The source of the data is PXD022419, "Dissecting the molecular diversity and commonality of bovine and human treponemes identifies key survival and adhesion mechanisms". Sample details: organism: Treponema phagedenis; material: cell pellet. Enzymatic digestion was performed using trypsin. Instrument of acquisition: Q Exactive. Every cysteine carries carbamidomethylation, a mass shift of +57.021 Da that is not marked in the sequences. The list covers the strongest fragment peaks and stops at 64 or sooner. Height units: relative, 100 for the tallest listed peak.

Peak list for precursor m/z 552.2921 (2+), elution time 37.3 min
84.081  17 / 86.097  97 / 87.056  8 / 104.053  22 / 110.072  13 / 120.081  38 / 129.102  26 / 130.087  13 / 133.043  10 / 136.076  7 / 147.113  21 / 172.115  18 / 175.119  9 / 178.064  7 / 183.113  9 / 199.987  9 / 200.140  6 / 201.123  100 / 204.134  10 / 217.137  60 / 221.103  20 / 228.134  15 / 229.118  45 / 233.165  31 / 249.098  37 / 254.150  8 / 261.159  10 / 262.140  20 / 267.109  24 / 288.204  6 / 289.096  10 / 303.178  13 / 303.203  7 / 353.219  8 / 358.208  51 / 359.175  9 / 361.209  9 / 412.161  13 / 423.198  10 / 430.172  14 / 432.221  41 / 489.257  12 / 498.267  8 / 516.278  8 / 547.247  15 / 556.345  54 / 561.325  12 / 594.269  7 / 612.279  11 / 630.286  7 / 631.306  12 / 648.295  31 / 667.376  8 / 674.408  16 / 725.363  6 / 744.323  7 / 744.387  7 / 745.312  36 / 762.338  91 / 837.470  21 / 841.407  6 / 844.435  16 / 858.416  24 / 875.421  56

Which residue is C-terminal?
Residue: lysine (K).

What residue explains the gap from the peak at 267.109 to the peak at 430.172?
A difference of 163.063 is observed; it matches tyrosine (Y), residue mass 163.063.

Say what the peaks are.
84.081 imm K-NH3, 86.097 imm L/I, 110.072 imm H, 129.102 y1-H2O, 130.087 y1-NH3, 136.076 imm Y, 147.113 y1, 249.098 b2-H2O, 262.140 y2, 267.109 b2, 361.209 y3, 412.161 b3-H2O, 430.172 b3, 561.325 y5, 612.279 b5-H2O, 630.286 b5, 674.408 y6, 725.363 b6-H2O, 837.470 y7

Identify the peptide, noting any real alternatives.
EHYLSLVDK (very high, 99%)
Likely also present: DLLNTDEGAR (2+, m/z 552.27): 175.119 y1, 229.118 b2, 303.178 y3, 432.221 y4, 547.247 y5, 648.295 y6, 762.338 y7, 875.421 y8